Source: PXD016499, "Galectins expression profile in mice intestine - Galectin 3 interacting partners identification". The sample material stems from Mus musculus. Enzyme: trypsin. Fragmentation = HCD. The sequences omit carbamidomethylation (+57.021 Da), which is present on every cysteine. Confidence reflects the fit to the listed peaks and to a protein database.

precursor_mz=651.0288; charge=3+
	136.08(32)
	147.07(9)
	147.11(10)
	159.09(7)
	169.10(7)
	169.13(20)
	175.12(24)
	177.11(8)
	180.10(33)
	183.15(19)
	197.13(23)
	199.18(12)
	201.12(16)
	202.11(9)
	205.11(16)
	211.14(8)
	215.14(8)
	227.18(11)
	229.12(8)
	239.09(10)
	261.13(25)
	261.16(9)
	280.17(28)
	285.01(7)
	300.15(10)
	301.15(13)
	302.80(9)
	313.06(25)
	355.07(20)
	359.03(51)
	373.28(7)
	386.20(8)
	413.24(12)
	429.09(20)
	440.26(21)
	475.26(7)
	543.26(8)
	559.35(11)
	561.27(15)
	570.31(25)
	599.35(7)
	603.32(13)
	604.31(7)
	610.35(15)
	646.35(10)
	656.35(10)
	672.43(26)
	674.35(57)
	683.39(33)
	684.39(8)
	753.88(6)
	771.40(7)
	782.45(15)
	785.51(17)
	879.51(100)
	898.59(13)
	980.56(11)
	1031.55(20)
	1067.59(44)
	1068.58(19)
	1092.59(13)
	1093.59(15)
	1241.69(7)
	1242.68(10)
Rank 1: LM(+15.99)ITGAAPISTPVLTFFR
Match confidence: firm
Close rivals: none close
Modifications: oxidation on M2 | Share of listed intensity explained: 39% | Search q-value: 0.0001 | Source protein: Long-chain-fatty-acid--CoA ligase 5 (Acsl5, Q8JZR0) | Location: 415-432 | Protein's organism: Mus musculus | Neutral mass: 1950.065 Da | Order taken from the database: L1-M2, I3-T4, G5-A6, T15-F17
Ion assignments:
- y1, 175.12
- b2-CH4SO, 197.13
- b2, 261.13
- internal-TGAA, 301.15
- y7^2+, 440.26
- b4, 475.26
- y4, 570.31
- b6, 603.32
- b7-H2O, 656.35
- b7, 674.35
- y5, 683.39
- b8, 771.40
- y6, 782.45
- y7, 879.51
- y8, 980.56
- y9, 1067.59